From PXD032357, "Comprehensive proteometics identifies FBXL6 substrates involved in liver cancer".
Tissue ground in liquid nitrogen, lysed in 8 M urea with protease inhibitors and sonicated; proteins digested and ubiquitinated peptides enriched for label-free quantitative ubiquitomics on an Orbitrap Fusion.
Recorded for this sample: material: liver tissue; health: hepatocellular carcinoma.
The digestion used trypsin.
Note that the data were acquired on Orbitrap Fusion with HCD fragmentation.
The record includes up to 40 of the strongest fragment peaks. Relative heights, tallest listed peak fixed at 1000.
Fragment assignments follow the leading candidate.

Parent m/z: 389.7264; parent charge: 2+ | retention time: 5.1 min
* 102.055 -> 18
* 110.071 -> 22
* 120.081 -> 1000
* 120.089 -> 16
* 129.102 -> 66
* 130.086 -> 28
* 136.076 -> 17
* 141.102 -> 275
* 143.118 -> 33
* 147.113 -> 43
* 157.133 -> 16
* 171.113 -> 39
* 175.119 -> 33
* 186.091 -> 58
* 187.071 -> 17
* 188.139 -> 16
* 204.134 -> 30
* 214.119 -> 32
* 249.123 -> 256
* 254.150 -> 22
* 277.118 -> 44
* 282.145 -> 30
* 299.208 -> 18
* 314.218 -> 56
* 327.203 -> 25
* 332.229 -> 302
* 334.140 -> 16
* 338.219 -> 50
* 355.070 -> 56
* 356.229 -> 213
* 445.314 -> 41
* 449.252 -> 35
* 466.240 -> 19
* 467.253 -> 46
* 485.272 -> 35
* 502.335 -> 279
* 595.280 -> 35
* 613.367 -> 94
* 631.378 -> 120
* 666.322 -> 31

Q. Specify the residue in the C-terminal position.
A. Lysine, symbol K.

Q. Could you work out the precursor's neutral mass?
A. In daltons, 777.438, from (m/z − 1.00728) × 2.

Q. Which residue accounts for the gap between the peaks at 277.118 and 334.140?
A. Gap 57.022: glycine (G), residue mass 57.021.

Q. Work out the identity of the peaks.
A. y_1 +K = 147.113 | y_3 +GK = 332.229 | y_4 +I = 445.314 | y_5 +G = 502.335 | y_6 +E = 631.378 | b_2 +FE = 277.118 | b_3 +G = 334.140 | y_1-H2O = 129.102 | y_1-NH3 = 130.086 | y_3-H2O = 314.218 | y_6-H2O = 613.367 | a_2 = 249.123 | internal GI-CO = 143.118 | internal GI = 171.113 | internal EG = 187.071 | internal IGK = 299.208 | internal GIGK = 356.229 | Imm-E = 102.055 | Imm-F = 120.081

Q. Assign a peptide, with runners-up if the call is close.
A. FEGIGKK
Assignment confidence: 98%

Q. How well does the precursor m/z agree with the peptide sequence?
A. The theoretical value, m/z 389.7265, yields a relative error of -0.3 ppm.